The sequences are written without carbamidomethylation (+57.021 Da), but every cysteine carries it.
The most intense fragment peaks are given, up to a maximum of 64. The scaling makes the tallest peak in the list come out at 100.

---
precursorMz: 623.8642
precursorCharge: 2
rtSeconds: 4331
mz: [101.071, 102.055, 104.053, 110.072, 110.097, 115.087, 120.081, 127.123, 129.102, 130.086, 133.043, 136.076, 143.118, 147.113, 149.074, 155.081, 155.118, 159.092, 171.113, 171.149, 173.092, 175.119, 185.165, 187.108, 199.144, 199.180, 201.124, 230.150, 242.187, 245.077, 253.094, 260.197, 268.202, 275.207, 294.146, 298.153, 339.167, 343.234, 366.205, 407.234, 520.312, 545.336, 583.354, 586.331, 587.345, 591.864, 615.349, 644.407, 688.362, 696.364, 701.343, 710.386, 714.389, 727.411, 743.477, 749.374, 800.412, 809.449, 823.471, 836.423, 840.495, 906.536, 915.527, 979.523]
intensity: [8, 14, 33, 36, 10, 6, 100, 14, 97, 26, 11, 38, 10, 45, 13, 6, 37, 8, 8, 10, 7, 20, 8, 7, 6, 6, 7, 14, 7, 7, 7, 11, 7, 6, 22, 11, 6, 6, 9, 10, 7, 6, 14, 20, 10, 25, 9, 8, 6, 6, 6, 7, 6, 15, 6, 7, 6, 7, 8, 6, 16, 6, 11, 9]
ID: [+26.0157]-KLSSWVLLM[+15.9949]K (prob. 0.85) / something else (prob. 0.15)
Mods: an acetaldehyde adduct on the N-terminus and oxidation on M9; Error: -1.3 ppm; Matched intensity: 45%; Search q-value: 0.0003; Protein's organism: Homo sapiens; Neutral mass: 1245.714 Da; Residues the ladder does not order: S3-V6
Marked peaks: y1 147.11, y2 294.15, y3 407.23, y4 520.31, y8 979.52, b1 155.12, b2 268.20, b6 727.41, b7 840.50, y1-18 129.10, y1-17 130.09, y2-64 230.15, y3-64 343.23, y8-64 915.53, b6-17 710.39, b7-17 823.47, a1 127.12, prec-64^2 591.86, prec-17^2 615.35, M immonium 104.05, W immonium 159.09

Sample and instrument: Sample origin: Homo sapiens. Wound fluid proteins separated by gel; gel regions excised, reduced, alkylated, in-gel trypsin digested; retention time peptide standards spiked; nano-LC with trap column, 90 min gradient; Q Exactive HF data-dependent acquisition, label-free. Conditions of this sample: material: wound fluid; clinical group: fingertip amputation wound; treatment: silicone finger cap. Proteins were proteolysed with trypsin. Run on Q Exactive HF.